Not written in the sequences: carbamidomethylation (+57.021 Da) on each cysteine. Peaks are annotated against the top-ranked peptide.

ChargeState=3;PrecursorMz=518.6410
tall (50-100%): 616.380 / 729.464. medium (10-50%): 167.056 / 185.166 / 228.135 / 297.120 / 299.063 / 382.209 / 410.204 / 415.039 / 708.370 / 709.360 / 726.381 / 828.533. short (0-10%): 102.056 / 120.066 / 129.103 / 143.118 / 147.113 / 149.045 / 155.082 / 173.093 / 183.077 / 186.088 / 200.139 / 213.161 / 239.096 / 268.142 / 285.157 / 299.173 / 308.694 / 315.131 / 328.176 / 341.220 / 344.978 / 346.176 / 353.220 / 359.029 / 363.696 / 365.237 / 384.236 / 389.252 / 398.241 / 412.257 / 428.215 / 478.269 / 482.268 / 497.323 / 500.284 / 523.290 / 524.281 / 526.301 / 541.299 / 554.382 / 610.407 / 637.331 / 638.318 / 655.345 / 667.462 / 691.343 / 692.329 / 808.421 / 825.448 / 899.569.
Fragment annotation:
| m/z | ion |
|---|---|
| 120.066 | y1+ +T |
| 389.252 | y3+ +RL |
| 616.380 | y5+ +VQ |
| 308.694 | y5++ |
| 729.464 | y6+ +I |
| 365.237 | y6++ |
| 828.533 | y7+ +V |
| 899.569 | y8+ +A |
| 315.131 | b3+ +EAN |
| 428.215 | b4+ +L |
| 541.299 | b5+ +L |
| 655.345 | b6+ +N |
| 726.381 | b7+ +A |
| 825.448 | b8+ +V |
| 500.284 | y4-NH3+ |
| 183.077 | b2-H2O+ |
| 297.120 | b3-H2O+ |
| 410.204 | b4-H2O+ |
| 523.290 | b5-H2O+ |
| 637.331 | b6-H2O+ |
| 638.318 | b6-NH3+ |
| 708.370 | b7-H2O+ |
| 709.360 | b7-NH3+ |
| 808.421 | b8-NH3+ |
| 102.056 | a1+ |
| 173.093 | a2+ |
| 185.166 | internal-VI-CO |
| 186.088 | internal-AN |
| 200.139 | internal-NL-CO |
| 213.161 | internal-VI |
| 228.135 | internal-NL |
| 285.157 | internal-NAV |
| 299.173 | internal-ANL |
| 341.220 | internal-NLL |
| 384.236 | internal-VQR |
| 398.241 | internal-LNAV |
| 412.257 | internal-ANLL |
| 497.323 | internal-IVQR |
Likeliest peptide: EANLLNAVIVQRLT (secure)
Modified residues: none; Molecular formula: C68H120N20O21; Theoretical neutral mass: 1552.8937 Da; Precursor error: +4.8 ppm; Share of listed intensity explained: 74%; Cleavages seen: 9 of 13; Species: Homo sapiens; Measured neutral mass: 1552.901 Da

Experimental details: The sample originates from Homo sapiens. How were the ions fragmented? By HCD.